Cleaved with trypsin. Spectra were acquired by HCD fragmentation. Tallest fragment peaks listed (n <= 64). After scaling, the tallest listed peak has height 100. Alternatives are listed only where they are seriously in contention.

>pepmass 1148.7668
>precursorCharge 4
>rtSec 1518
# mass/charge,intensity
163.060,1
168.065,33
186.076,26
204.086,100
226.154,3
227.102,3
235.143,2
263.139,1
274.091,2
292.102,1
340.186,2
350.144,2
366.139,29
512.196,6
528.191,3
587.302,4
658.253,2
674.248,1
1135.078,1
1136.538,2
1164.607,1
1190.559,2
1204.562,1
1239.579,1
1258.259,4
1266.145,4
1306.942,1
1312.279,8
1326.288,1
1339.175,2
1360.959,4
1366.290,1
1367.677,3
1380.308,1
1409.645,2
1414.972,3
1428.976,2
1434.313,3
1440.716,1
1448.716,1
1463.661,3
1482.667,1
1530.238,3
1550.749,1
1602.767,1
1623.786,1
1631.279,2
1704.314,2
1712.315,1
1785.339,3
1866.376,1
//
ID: not identified
Precursor neutral mass: 4591.038 Da